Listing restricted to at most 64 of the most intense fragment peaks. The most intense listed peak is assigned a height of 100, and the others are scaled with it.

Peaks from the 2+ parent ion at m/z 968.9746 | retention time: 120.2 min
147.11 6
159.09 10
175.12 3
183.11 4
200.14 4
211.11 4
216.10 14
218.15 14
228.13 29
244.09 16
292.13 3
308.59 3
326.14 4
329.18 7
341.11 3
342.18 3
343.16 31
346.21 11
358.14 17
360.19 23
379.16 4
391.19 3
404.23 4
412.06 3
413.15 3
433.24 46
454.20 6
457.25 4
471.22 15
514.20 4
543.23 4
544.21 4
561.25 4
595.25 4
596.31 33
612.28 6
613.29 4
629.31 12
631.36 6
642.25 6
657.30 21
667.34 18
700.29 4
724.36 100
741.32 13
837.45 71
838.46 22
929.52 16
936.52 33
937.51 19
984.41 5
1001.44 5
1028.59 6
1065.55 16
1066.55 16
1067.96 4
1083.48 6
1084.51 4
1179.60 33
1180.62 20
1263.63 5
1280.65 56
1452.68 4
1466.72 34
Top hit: LNDQWTNEVIGAYSQAK
Est. probability: 99%
PTMs: none
Molecular formula: C85H129N23O29
Calculated monoisotopic mass: 1935.9327 Da
Intensity explained: 79%
From protein: TonB-dependent receptor (Bd1572, Q6MMQ4)
Residues: 291-307
Order taken from the database: L1-N2
Peaks accounted for: y1 at 147.11 | immonium W at 159.09 | a2 at 200.14 | b2-NH3 at 211.11 | internal TN at 216.10 | y2 at 218.15 | b2 at 228.13 | internal DQ at 244.09 | internal GAY at 292.13 | b3-NH3 at 326.14 | y3-NH3 at 329.18 | b3 at 343.16 | y3 at 346.21 | internal NDQ at 358.14 | internal YSQ at 379.16 | y4 at 433.24 | b4-NH3 at 454.20 | b4 at 471.22 | internal NDQW at 544.21 | y5 at 596.31 | a5 at 629.31 | b5 at 657.30 | y6 at 667.34 | y7 at 724.36 | b6-NH3 at 741.32 | y8 at 837.45 | y9 at 936.52 | b8-NH3 at 984.41 | b8 at 1001.44 | y10 at 1065.55 | y10 isotope at 1066.55 | b9-NH3 at 1083.48 | y11 at 1179.60 | y12-NH3 at 1263.63 | y12 at 1280.65 | y13 at 1466.72

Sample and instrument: Experimental condition: organism: Bdellovibrio bacteriovorus; material: cells; extract: whole cell extract; method: Q Exactive, HCD, 120 min gradient. The proteins were cleaved with trypsin. Tandem mass spectra were obtained by HCD.